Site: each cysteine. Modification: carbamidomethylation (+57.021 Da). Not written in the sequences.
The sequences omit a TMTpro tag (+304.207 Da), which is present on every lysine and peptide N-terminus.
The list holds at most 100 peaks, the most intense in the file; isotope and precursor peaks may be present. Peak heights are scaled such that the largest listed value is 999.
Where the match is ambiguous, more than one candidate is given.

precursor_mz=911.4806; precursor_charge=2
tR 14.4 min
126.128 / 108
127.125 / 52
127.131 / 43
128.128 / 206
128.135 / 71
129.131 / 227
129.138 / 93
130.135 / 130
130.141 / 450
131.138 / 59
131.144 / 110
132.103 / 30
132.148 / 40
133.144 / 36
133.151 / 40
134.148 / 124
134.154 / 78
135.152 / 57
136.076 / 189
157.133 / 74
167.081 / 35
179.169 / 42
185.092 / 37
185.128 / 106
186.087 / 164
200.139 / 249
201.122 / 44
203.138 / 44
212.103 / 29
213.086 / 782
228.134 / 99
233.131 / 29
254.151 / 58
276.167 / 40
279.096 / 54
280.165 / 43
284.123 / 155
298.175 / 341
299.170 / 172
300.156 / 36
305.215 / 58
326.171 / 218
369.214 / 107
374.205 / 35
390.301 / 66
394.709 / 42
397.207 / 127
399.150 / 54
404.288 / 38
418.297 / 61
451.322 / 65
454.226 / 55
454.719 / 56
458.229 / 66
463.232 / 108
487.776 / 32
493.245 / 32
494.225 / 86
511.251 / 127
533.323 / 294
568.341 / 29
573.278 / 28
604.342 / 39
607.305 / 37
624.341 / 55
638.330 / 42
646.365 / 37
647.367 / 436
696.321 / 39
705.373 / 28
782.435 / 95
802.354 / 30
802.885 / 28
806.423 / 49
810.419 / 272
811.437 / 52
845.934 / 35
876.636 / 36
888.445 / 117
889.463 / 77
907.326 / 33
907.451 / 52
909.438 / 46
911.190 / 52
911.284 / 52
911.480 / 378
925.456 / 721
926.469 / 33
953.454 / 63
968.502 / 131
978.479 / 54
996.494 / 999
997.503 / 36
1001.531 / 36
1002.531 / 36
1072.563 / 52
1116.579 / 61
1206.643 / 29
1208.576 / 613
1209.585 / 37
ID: LDNYDAPDIANIAI - 98%
Modified residues: only the fixed ones | Theoretical neutral mass: 1820.9481 Da | Explained intensity: 61% | Bond coverage: 7 of 13 | Taxon: Homo sapiens | Precursor neutral mass: 1820.947 Da | Specificity: one end was not made by the enzyme | Stretches of unproven order: Y4-D5, P7-D8, I9-I12, A13-I14
Labelled peaks:
reporter 126.128
reporter 127.125
reporter 127.131
reporter 128.128
reporter 128.135
reporter 129.131
reporter 129.138
reporter 130.135
reporter 130.141
reporter 131.138
reporter 131.144
reporter 132.148
reporter 133.144
reporter 133.151
reporter 134.148
reporter 134.154
reporter 135.152
immonium Y 136.076
y2-H2O 185.128
y2 203.138
int DAP 284.123
int IAN 299.170
int DIA 300.156
cleaved tag 305.215
int PDI 326.171
a1 390.301
int APDI 397.207
int DAPD 399.150
b1 418.297
int PDIAN 511.251
b2 533.323
b3 647.367
b5-H2O 907.451
parent^2 911.480
b5 925.456
a6 968.502
b6-H2O 978.479
b6 996.494
b6 M+1 997.503
b8 1208.576
b8 M+1 1209.585

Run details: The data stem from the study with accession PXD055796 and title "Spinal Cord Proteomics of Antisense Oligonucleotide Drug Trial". Sample: Homo sapiens. Peptides were generated by digestion with trypsin. The peptide ions were fragmented by HCD; the mass spectrometer was Orbitrap Astral.